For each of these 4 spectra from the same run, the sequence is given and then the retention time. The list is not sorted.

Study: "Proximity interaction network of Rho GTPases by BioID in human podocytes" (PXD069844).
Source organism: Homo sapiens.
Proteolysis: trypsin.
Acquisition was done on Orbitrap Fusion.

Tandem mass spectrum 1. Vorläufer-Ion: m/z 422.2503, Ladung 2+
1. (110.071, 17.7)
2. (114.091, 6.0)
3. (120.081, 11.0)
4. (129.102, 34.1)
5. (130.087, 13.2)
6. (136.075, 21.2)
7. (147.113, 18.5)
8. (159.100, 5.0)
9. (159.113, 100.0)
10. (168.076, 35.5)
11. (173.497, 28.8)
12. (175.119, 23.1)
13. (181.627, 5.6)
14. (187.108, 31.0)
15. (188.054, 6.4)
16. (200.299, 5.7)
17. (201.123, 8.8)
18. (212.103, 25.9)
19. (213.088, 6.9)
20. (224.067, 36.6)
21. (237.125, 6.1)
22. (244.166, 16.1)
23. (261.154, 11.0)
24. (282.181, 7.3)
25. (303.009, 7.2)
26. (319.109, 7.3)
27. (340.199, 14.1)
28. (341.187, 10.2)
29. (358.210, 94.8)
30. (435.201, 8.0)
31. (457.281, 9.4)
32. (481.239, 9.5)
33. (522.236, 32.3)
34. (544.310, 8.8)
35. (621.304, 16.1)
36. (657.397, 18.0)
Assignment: SVLSVPNK (prob. 99%)
Assignments: 147.113 y1, 261.154 y2, 358.210 y3, 457.281 y4, 544.310 y5, 657.397 y6, 187.108 b2, 129.102 y1-H2O, 130.087 y1-NH3, 340.199 y3-H2O, 341.187 y3-NH3, 282.181 b3-H2O, 159.113 a2, 201.123 int. LS, 212.103 int. PN
tR = 54.0 min

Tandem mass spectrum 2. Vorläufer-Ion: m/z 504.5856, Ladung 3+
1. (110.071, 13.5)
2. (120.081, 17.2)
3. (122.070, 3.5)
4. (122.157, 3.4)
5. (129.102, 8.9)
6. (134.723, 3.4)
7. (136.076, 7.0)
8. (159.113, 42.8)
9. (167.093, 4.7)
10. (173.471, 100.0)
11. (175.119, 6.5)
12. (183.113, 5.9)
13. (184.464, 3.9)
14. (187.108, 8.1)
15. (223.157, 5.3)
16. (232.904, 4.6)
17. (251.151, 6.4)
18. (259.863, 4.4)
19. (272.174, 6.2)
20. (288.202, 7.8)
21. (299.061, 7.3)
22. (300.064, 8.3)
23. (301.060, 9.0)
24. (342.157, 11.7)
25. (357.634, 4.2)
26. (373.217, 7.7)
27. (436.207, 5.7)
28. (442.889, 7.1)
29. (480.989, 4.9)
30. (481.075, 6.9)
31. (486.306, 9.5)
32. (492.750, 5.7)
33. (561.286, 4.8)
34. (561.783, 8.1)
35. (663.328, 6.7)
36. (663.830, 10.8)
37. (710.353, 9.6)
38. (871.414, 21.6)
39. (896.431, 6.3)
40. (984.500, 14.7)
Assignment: SVFGHIC(+58.01)SHLTPR (prob. 99%)
Assignments: 175.119 y1, 272.174 y2, 373.217 y3, 486.306 y4, 871.414 y7, 436.207 y7^2, 984.500 y8, 492.750 y8^2, 561.286 y9^2, 663.328 y11^2, 187.108 b2, 159.113 a2, 342.157 int. FGH, 110.071 imm. H, 120.081 imm. F
tR = 80.8 min

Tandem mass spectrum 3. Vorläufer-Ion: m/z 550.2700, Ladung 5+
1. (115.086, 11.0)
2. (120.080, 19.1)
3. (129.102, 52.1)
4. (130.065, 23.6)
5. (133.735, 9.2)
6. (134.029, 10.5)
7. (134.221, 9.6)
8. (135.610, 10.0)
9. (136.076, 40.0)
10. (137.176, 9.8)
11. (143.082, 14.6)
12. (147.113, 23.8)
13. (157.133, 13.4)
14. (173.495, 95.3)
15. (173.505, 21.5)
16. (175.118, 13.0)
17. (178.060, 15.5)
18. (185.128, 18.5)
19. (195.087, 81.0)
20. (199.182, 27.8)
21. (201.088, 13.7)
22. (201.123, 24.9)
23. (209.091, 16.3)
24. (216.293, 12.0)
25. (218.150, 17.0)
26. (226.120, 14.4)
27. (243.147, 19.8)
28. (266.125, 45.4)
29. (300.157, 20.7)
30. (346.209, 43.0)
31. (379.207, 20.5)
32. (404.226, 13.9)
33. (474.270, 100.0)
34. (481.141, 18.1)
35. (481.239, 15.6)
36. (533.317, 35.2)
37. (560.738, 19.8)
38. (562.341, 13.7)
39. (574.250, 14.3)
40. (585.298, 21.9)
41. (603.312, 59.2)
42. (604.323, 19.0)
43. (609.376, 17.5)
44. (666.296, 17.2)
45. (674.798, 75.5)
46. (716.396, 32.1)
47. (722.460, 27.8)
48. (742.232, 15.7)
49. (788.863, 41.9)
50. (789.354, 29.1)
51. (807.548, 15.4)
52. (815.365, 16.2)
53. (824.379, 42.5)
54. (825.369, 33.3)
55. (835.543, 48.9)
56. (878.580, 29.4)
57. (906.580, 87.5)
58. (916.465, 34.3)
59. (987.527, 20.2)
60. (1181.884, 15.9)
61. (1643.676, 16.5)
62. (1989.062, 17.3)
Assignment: NKSEDSTKDDIDLDALAAEIEGAGAAK (prob. 99%)
Assignments: 147.113 y1, 218.150 y2, 346.209 y4, 474.270 y6, 603.312 y7, 716.396 y8, 916.465 y10, 987.527 y11, 243.147 b2, 574.250 b5, 560.738 b10^2, 674.798 b12^2, 788.863 b14^2, 824.379 b15^2, 129.102 y1-H2O, 201.123 y2-NH3, 585.298 y7-H2O, 226.120 b2-NH3, 666.296 b12-NH3^2, 815.365 b15-H2O^2, 300.157 int. LDA
tR = 120.6 min

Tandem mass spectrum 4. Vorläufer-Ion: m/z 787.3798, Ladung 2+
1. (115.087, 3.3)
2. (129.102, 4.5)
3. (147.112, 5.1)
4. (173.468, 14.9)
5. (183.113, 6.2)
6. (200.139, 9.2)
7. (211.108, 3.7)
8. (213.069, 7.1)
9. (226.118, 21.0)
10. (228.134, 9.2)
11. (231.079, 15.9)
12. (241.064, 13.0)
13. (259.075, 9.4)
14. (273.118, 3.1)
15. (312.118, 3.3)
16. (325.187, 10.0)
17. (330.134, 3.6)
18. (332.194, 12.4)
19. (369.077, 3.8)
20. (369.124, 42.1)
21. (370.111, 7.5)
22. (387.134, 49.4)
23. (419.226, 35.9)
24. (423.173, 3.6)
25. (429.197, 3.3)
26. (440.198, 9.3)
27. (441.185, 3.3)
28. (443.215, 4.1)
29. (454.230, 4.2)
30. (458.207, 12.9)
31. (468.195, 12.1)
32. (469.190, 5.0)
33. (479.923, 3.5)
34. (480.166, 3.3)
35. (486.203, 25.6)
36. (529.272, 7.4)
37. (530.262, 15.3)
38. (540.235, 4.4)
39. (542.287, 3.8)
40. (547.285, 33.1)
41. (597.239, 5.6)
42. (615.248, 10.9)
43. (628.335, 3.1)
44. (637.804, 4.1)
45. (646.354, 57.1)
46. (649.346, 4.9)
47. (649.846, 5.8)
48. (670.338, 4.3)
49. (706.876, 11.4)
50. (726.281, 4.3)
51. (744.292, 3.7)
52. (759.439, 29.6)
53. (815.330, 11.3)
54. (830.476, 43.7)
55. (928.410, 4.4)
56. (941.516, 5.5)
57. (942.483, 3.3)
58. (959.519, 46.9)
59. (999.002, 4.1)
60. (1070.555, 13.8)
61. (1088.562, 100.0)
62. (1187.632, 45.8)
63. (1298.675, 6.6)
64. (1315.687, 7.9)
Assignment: C(+58.01)PQVEEAIVQSGQK (prob. 99%)
Assignments: 147.112 y1, 332.194 y3, 419.226 y4, 547.285 y5, 646.354 y6, 759.439 y7, 830.476 y8, 959.519 y9, 1088.562 y10, 1187.632 y11, 1315.687 y12, 706.876 y13^2, 259.075 b2, 387.134 b3, 486.203 b4, 615.248 b5, 744.292 b6, 815.330 b7, 928.410 b8, 129.102 y1-H2O, 529.272 y5-H2O, 530.262 y5-NH3, 941.516 y9-H2O, 1070.555 y10-H2O, 1298.675 y12-NH3, 649.346 y12-H2O^2, 241.064 b2-H2O, 369.124 b3-H2O, 370.111 b3-NH3, 468.195 b4-H2O, 597.239 b5-H2O, 726.281 b6-H2O, 231.079 a2, 458.207 a4, 200.139 int. QV-CO, 226.118 int. PQ, 228.134 int. QV, 273.118 int. QSG, 325.187 int. PQV, 429.197 int. VEEA, 443.215 int. EEAI, 454.230 int. PQVE, 649.846 y12-H2O^2 isotope
tR = 80.0 min